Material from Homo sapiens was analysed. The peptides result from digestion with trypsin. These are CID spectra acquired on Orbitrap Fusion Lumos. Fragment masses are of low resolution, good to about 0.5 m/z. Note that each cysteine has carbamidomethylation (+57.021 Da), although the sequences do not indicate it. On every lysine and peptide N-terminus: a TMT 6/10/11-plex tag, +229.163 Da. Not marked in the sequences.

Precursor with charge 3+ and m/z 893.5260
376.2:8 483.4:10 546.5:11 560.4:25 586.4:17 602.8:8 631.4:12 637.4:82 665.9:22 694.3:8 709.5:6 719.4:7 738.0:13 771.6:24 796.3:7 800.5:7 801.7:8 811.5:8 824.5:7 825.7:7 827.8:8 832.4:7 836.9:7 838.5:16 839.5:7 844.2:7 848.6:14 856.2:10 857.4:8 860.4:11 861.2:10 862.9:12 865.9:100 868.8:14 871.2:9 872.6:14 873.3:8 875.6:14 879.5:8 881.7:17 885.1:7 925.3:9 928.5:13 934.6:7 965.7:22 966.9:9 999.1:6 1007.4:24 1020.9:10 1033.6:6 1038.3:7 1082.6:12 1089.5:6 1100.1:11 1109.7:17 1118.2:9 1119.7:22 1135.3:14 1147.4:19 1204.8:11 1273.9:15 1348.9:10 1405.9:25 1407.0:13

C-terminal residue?
It is lysine (K).

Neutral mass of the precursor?
Subtract 1.00728 from the m/z and multiply the result by 3: 2677.556 Da.

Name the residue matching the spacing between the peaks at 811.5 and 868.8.
The peaks are 57.3 apart, matching glycine (G) with residue mass 57.0.

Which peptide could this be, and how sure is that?
LSPSPLPVALGSGPGPGPGPQPLK
Match confidence: 99%

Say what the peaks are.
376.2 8 y(1)
483.4 10 y(7)(2+)
546.5 11 ?
560.4 25 ?
586.4 17 y(3)
602.8 8 ?
631.4 12 ?
637.4 82 y(11)(2+)
665.9 22 y(12)(2+) or b(12)-18(2+)
694.3 8 ?
709.5 6 y(13)(2+)
719.4 7 ?
738.0 13 y(14)(2+)
771.6 24 b(15)-18(2+)
796.3 7 ?
800.5 7 ?
801.7 8 ?
811.5 8 y(5)
824.5 7 b(6)
825.7 7 ?
827.8 8 ?
832.4 7 ?
836.9 7 ?
838.5 16 ?
839.5 7 ?
844.2 7 ?
848.6 14 b(17)-18(2+)
856.2 10 ?
857.4 8 ?
860.4 11 ?
861.2 10 ?
862.9 12 ?
865.9 100 ?
868.8 14 y(6)
871.2 9 ?
872.6 14 ?
873.3 8 ?
875.6 14 ?
879.5 8 y(17)(2+)
881.7 17 ?
885.1 7 ?
925.3 9 ?
928.5 13 y(18)(2+)
934.6 7 b(19)(2+)
965.7 22 y(7)
966.9 9 y(7) M+1
999.1 6 ?
1007.4 24 ?
1020.9 10 b(8)
1033.6 6 y(20)(2+)
1038.3 7 b(21)-18(2+)
1082.6 12 ?
1089.5 6 ?
1100.1 11 ?
1109.7 17 ?
1118.2 9 ?
1119.7 22 y(9)
1135.3 14 ?
1147.4 19 ?
1204.8 11 b(10)
1273.9 15 y(11)
1348.9 10 b(12)
1405.9 25 b(13)
1407.0 13 b(13) M+1

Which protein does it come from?
Paired mesoderm homeobox protein 2A (PHOX2A, O14813), residues 205 to 228.

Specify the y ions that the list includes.
y1, y3, y5, y6, y7, y9, y11, y13, y14, y17, y18 and y20.